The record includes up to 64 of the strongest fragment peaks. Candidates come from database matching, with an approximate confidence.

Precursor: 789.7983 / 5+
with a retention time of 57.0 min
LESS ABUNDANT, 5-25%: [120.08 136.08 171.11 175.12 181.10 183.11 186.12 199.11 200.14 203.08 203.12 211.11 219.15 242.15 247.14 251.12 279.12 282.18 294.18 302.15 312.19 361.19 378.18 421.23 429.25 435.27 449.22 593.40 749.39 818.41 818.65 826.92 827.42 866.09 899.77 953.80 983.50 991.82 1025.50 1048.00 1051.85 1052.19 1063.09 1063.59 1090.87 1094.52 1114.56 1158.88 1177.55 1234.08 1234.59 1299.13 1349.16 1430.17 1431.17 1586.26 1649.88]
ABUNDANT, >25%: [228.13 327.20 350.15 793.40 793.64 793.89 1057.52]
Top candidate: INVFMAVPTIYTKLMEYYDRHFTQPHAQDFLR
Confidence in the match: 90%
Other contenders: none close
Mods: none; Matched intensity: 44%; Protein match: Malonate--CoA ligase ACSF3, mitochondrial (ACSF3, Q4G176); Location: 287-318; Species: Homo sapiens; Order not fixed by the main ion series: I1-N2, F4-V7, P8-I10, Y11-K13, M15-D19, R20-Q24, P25-H26, A27-D29, F30-L31
Matched peaks: 120.08 (Imm-F), 136.08 (Imm-Y), 175.12 (y1), 200.14 (a2), 211.11 (b2-NH3), 228.13 (b2), 294.18 (int PTI-H2O), 302.15 (int MAV), 312.19 (int PTI), 327.20 (b3), 350.15 (int FMA), 361.19 (int NVF), 378.18 (int VFM), 435.27 (y3), 449.22 (int VFMA), 749.39 (y6), 818.41 (y13-NH3++), 826.92 (y13++), 827.42 (y13++ M+1), 953.80 (y22+++), 983.50 (y8), 1057.52 (y25+++), 1094.52 (y9-NH3), 1177.55 (y18++), 1234.08 (y19++), 1430.17 (y22++)

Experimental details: Sample species: Homo sapiens. The proteins were cleaved with trypsin. These are HCD spectra.